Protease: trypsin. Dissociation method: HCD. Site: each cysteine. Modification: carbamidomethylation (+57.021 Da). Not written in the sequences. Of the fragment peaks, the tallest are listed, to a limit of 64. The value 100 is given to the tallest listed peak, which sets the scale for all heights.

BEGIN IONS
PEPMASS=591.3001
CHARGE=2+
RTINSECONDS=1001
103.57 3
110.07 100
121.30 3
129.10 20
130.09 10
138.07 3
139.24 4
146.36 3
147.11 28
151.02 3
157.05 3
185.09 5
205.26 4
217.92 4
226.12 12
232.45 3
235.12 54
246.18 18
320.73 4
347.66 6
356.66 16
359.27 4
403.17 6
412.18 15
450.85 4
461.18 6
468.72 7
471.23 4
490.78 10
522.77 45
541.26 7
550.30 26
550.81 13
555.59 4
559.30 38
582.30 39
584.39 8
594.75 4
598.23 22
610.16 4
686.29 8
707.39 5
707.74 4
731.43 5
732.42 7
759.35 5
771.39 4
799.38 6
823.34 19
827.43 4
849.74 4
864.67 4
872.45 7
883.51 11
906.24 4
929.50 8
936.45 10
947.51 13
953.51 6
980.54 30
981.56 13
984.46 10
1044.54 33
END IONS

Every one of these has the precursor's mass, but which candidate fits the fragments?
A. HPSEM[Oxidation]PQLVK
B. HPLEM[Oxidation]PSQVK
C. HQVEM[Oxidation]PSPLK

Option A. Matched ions (b and y): 11 for A, 6 for B and 3 for C.

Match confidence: confident
Assigned peaks:
| m/z | ion |
|---|---|
| 147.11 | y1+ |
| 246.18 | y2+ |
| 359.27 | y3+ |
| 584.39 | y5+ |
| 1044.54 | y9+ |
| 522.77 | y9++ |
| 235.12 | b2+ |
| 598.23 | b5+ |
| 823.34 | b7+ |
| 412.18 | b7++ |
| 468.72 | b8++ |
| 129.10 | y1-H2O+ |
| 130.09 | y1-NH3+ |
| 980.54 | y9-CH4SO+ |
| 403.17 | b7-H2O++ |
| 559.30 | prec-CH4SO++ |
| 582.30 | prec-H2O++ |
| 185.09 | internal PS |
| 226.12 | internal PQ |
| 110.07 | H immonium |